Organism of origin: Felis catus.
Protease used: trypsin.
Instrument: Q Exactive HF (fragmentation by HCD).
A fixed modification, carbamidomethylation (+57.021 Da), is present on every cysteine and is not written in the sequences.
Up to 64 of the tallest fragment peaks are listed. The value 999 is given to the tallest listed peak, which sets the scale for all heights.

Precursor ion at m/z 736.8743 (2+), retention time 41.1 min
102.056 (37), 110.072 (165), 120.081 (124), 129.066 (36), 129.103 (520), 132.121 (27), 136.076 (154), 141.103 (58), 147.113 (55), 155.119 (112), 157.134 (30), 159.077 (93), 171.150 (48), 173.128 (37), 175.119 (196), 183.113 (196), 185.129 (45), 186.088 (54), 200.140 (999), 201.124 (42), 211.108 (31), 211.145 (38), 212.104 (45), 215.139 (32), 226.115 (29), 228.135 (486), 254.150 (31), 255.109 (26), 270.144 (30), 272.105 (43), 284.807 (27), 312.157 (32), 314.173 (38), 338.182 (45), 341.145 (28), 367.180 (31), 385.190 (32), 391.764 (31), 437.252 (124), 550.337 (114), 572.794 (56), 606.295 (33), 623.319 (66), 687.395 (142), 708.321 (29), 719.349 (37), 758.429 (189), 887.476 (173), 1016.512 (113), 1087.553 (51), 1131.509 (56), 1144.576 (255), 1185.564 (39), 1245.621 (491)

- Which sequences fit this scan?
  #1 NITGAEEAHIYVR [0.99]

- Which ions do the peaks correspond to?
  175.119: y1 | 437.252: y3 | 550.337: y4 | 687.395: y5 | 758.429: y6 | 887.476: y7 | 1016.512: y8 | 1087.553: y9 | 1144.576: y10 | 572.794: y10 2+ | 1245.621: y11 | 623.319: y11 2+ | 228.135: b2 | 211.108: b2-NH3 | 312.157: b3-NH3 | 200.140: a2 | 129.066: int(GA) | 159.077: int(TG) | 215.139: int(IT) | 102.056: imm E | 110.072: imm H | 136.076: imm Y

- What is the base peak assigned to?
  The ion a2 gives the peak at m/z 200.140; it corresponds to the first 2 residues (NI), charge 1+, minus CO.